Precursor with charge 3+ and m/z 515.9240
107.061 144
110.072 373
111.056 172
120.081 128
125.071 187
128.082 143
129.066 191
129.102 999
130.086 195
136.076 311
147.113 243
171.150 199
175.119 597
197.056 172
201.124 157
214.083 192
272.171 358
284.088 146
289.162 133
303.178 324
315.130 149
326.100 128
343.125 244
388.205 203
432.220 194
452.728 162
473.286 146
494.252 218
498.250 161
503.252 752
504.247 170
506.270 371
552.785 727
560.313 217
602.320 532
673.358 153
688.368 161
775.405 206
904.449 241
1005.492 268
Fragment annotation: {"503.25": "y8²⁺", "552.79": "y9²⁺", "175.12": "y1", "602.32": "y10²⁺", "303.18": "y2", "1005.49": "y8", "343.13": "b3", "904.45": "y7", "494.25": "y8-H2O²⁺", "560.31": "y4", "775.41": "y6", "388.21": "y6²⁺", "432.22": "y3", "214.08": "b2", "129.07": "a1", "197.06": "b2-NH3", "452.73": "y7²⁺", "688.37": "y5", "201.12": "internal VT", "315.13": "a3", "326.10": "b3-NH3"}
First choice: [Acetyl]-NGEVVTESQKEQR (0.75)
Precursor neutral mass: 1544.750 Da

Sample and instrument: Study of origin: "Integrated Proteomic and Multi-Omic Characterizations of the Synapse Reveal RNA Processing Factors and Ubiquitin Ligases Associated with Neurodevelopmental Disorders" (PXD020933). Species in the dataset: Homo sapiens and Mus musculus. Experimental condition: strain: hiPSC-derived induced neurons; material: induced neurons; time: 3 weeks; extract: postsynaptic density fraction. Peptides were produced with trypsin as the protease. Precursors were fragmented using HCD; instrument: Q Exactive.